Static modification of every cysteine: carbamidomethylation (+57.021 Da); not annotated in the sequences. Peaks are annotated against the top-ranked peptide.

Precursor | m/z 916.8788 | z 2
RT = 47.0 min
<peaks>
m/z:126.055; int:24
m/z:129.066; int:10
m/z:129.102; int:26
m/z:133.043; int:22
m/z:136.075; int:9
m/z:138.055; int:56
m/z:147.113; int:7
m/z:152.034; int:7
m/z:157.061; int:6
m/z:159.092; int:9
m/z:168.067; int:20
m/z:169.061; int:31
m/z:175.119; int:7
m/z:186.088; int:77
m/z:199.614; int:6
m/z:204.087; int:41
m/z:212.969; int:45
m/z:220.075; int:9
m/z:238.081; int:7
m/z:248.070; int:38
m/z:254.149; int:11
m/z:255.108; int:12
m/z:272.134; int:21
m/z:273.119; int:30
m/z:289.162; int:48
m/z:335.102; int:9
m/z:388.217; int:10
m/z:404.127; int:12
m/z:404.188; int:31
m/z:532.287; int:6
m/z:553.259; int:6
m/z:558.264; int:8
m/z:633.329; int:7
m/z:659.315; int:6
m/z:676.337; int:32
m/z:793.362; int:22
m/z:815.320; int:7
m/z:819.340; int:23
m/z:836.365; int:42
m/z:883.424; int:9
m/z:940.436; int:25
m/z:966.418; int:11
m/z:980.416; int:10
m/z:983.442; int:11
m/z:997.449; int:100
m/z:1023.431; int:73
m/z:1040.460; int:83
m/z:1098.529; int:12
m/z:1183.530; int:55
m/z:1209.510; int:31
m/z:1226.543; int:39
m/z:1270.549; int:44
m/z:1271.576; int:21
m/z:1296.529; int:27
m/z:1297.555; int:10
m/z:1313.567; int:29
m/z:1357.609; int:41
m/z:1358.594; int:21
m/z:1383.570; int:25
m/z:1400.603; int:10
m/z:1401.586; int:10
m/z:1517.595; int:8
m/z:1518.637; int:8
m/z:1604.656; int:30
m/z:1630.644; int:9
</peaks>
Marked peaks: 133.043 [immonium C(cam)]; 159.092 [immonium W]; 169.061 [b_2-NH3]; 186.088 [b_2]; 220.075 [int. SC-CO]; 248.070 [int. SC]; 255.108 [b_3-H2O]; 272.134 [y_2-NH3]; 273.119 [b_3]; 289.162 [y_2]; 335.102 [int. SCS]; 404.188 [y_3]; 558.264 [y_4-NH3]; 659.315 [y_5-NH3]; 676.337 [y_5]; 815.320 [y_13-H2O(2+)]; 819.340 [y_6-NH3]; 836.365 [y_6]; 966.418 [y_7-NH3]; 983.442 [y_7]; 1023.431 [y_8-NH3]; 1040.460 [y_8]; 1209.510 [y_9-NH3]; 1226.543 [y_9]; 1296.529 [y_10-NH3]; 1313.567 [y_10]; 1383.570 [y_11-NH3]; 1400.603 [y_11]; 1630.644 [y_13-NH3]
Peptide call: GQSCSSWGFCTK[Carbamyl]DRN
Posterior probability: 85%
Mods: carbamylation on K12
Elemental formula: C73H109N25O27S2
Monoisotopic mass: 1831.7366 Da
From protein: Uncharacterized protein (DPMN_091825, A0A9D4L074)
Neutral mass: 1831.743 Da

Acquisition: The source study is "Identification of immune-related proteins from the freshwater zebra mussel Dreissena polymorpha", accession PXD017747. Source organism: Dreissena polymorpha. Enzymatic digestion was performed using trypsin. For these measurements the instrument was Q Exactive HF.